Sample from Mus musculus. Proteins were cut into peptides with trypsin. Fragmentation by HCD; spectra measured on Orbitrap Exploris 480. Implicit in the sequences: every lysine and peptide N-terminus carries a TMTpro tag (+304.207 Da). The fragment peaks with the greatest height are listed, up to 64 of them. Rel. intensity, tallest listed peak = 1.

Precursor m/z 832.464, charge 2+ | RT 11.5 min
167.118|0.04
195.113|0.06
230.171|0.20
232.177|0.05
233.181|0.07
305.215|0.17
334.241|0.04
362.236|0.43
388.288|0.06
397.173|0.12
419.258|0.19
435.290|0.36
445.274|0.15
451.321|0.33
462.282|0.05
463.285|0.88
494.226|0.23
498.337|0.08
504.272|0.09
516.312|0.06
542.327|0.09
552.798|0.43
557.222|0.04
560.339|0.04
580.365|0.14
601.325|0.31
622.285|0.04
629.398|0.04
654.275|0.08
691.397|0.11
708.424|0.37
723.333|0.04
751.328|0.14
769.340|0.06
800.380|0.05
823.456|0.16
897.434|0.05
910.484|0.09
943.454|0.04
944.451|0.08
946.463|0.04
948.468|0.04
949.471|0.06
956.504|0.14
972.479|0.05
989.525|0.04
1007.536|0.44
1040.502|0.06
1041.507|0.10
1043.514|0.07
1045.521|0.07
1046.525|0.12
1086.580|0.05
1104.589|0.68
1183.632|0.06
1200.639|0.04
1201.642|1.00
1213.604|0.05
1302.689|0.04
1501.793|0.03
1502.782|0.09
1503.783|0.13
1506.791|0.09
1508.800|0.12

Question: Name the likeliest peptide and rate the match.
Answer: GTPPPSDQEK [firm]

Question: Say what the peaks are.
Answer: 451.321 -> y1 | 580.365 -> y2 | 708.424 -> y3 | 823.456 -> y4 | 910.484 -> y5 | 1007.536 -> y6 | 504.272 -> y6++ | 1104.589 -> y7 | 552.798 -> y7++ | 1201.642 -> y8 | 601.325 -> y8++ | 1302.689 -> y9 | 362.236 -> b1 | 463.285 -> b2 | 560.339 -> b3 | 956.504 -> b7 | 1213.604 -> b9 | 691.397 -> y3-NH3 | 989.525 -> y6-H2O | 1086.580 -> y7-H2O | 1183.632 -> y8-H2O | 445.274 -> b2-H2O | 542.327 -> b3-H2O | 334.241 -> a1 | 435.290 -> a2 | 167.118 -> internal PP-CO | 195.113 -> internal PP | 397.173 -> internal PPSD | 494.226 -> internal PPPSD | 557.222 -> internal PSDQE | 622.285 -> internal PPPSDQ | 654.275 -> internal PPSDQE | 305.215 -> tag ion